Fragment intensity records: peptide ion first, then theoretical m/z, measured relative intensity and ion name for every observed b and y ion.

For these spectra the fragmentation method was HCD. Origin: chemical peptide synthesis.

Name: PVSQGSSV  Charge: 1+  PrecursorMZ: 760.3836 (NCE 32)
197.128 76 b2
284.160 87 b3
412.219 100 b4
469.241 21 b5
477.230 37 y5
556.273 37 b6
564.262 95 y6
643.305 18 b7
663.331 45 y7

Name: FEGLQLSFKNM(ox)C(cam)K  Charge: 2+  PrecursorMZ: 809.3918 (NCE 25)
277.118 33 b2
334.140 67 b3
447.224 33 b4
568.222 33 y4
575.282 17 b5
586.284 17 y9(2+)
671.336 100 y11(2+)
688.366 17 b6
696.317 17 y5
735.858 17 y12(2+)
843.385 33 y6
930.417 83 y7
1043.501 67 y8
1171.560 33 y9

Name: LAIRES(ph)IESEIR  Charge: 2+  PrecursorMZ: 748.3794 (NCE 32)
175.119 51 y1
185.128 12 b2
288.203 100 y2
454.314 15 b4
504.278 37 y4
583.356 9 b5
633.320 15 y5
746.404 30 y6
992.481 12 b8
1208.556 17 b10
1321.640 7 b11

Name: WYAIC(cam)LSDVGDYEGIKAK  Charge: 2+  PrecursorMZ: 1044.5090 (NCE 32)
147.113 3 y1
218.150 8 y2
346.245 19 y3
350.150 58 b2
421.187 100 b3
459.329 3 y4
516.350 18 y5
534.271 11 b4
645.393 5 y6
694.302 10 b5
697.862 1 y13(2+)
777.877 12 y14(2+)
807.386 4 b6
808.456 25 y7
834.419 14 y15(2+)
869.938 18 y16(2+)
923.483 7 y8
951.469 5 y17(2+)
980.505 42 y9
1009.445 3 b8
1079.573 26 y10
1108.513 2 b9
1194.600 18 y11
1281.632 44 y12
1394.716 23 y13
1554.747 28 y14
1667.831 4 y15
1738.868 4 y16

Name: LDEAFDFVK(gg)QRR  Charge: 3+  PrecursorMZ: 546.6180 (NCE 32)
175.119 6 y1
229.118 19 b2
358.161 2 b3
474.280 33 y6(2+)
531.794 11 y7(2+)
605.328 26 y8(2+)
640.847 40 y9(2+)
701.417 4 y4
705.368 82 y10(2+)
762.881 100 y11(2+)

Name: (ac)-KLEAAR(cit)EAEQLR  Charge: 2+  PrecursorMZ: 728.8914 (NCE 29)
171.113 32 b1
175.119 20 y1
284.197 46 b2
288.203 22 y2
413.239 38 b3
416.262 21 y3
484.277 29 b4
545.304 20 y4
555.314 23 b5
616.341 45 y5
643.839 12 y11(2+)
745.384 100 y6
841.441 3 b7
902.469 42 y7
973.506 52 y8
1044.543 62 y9
1173.586 38 y10
1286.670 19 y11

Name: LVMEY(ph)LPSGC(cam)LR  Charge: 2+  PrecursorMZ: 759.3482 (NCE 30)
175.119 6 y1
213.160 25 b2
344.200 3 b3
345.174 3 y6(2+)
505.255 8 y4
592.287 5 y5
653.272 18 y10(2+)
689.340 100 y6
716.273 9 b5
802.424 26 y7
829.357 4 b6
1045.454 36 y8
1174.496 17 y9
1305.537 26 y10

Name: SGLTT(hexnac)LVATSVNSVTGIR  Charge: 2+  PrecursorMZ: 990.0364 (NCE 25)
175.119 11 y1
258.145 4 b3
345.224 5 y3
359.193 24 b4
446.272 7 y4
632.373 6 y6
746.416 19 y7
845.484 22 y8
932.516 42 y9
1033.564 57 y10
1104.601 100 y11
1203.669 56 y12
1316.753 13 y13

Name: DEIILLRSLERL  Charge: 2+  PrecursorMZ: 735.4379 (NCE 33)
132.102 6 y1
245.077 24 b2
288.203 15 y2
358.161 25 b3
417.246 1 y3
443.777 2 y7(2+)
471.245 11 b4
500.319 2 y8(2+)
530.330 2 y4
556.861 10 y9(2+)
584.329 6 b5
613.403 39 y10(2+)
617.362 9 y5
669.891 22 b11(2+)
677.924 100 y11(2+)
697.413 1 b6
853.514 3 b7
940.546 2 b8
1053.630 2 b9
1182.673 7 b10

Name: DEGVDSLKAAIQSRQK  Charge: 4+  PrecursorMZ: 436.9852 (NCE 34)
147.113 62 y1
216.140 4 y3(2+)
245.077 55 b2
259.656 3 y4(2+)
275.171 4 y2
302.098 6 b3
323.685 8 y5(2+)
343.877 4 y9(3+)
380.227 16 y6(2+)
381.572 2 y10(3+)
410.582 34 y11(3+)
415.746 11 y7(2+)
431.272 5 y3
448.925 53 y12(3+)
451.264 42 y8(2+)
481.947 17 y13(3+)
500.955 30 y14(3+)
515.312 52 y9(2+)
518.305 43 y4
571.854 19 y10(2+)
615.370 32 y11(2+)
646.363 53 y5
672.883 100 y12(2+)
759.447 17 y6
830.484 20 y7
901.521 29 y8
1029.616 5 y9

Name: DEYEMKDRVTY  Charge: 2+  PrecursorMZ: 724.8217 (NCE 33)
182.081 12 y1
245.077 89 b2
283.129 17 y2
391.214 3 y6(2+)
408.140 35 b3
456.734 13 y7(2+)
521.255 15 y8(2+)
534.227 29 b8(2+)
537.183 22 b4
538.298 29 y4
583.761 9 b9(2+)
602.787 49 y9(2+)
634.285 10 b10(2+)
653.325 57 y5
667.308 12 y10(2+)
668.223 1 b5
781.420 69 y6
911.345 3 b7
912.461 100 y7
1041.503 64 y8
1067.446 6 b8
1166.515 3 b9
1204.567 32 y9